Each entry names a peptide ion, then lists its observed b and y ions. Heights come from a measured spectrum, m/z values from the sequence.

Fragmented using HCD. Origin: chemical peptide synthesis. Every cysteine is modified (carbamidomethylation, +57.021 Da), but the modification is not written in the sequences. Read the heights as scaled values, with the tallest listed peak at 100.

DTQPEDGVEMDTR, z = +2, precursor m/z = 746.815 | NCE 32
175.119	4	y1
217.082	10	b2
276.167	46	y2
345.140	3	b3
391.194	4	y3
522.234	8	y4
574.748	22	y10²⁺
651.277	17	y5
750.345	4	y6
807.367	26	y7
922.393	20	y8
1051.436	9	y9
1148.489	100	y10

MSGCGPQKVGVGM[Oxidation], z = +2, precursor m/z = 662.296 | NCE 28
166.053	42	y1
219.080	12	b2
223.075	100	y2
276.101	9	b3
322.143	12	y3
379.165	22	y4
416.223	9	y8²⁺
436.132	15	b4
444.734	4	y9²⁺
478.233	12	y5
493.153	4	b5
501.728	4	b10²⁺
524.749	14	y10²⁺
551.263	6	b11²⁺
553.260	9	y11²⁺
579.773	5	b12²⁺
596.776	12	y12²⁺
606.328	17	y6
718.265	7	b7
734.387	5	y7
831.439	31	y8
846.360	13	b8
888.461	50	y9
945.428	19	b9
1002.450	24	b10
1048.491	5	y10
1101.518	42	b11
1105.513	11	y11
1158.539	14	b12
1192.545	9	y12

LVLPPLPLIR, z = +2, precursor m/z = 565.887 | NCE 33
175.119	2	y1
213.160	34	b2
306.216	1	y5²⁺
326.244	5	b3
354.742	5	y6²⁺
403.268	100	y7²⁺
423.297	1	b4
459.810	4	y8²⁺
498.340	6	y4
611.424	1	y5
708.477	22	y6
805.529	40	y7
918.614	6	y8

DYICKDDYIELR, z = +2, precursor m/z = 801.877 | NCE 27
175.119	16	y1
279.098	78	b2
288.203	44	y2
392.182	34	b3
417.246	16	y3
526.275	8	y8²⁺
530.330	9	y4
552.212	9	b4
606.290	100	y9²⁺
658.279	1	b10²⁺
662.832	78	y10²⁺
680.307	2	b5
693.393	32	y5
744.364	68	y11²⁺
795.334	16	b6
808.420	26	y6
910.361	14	b7
923.447	76	y7
1051.542	58	y8
1073.424	4	b8
1186.509	4	b9
1211.573	84	y9
1315.551	9	b10
1324.657	12	y10
1428.635	2	b11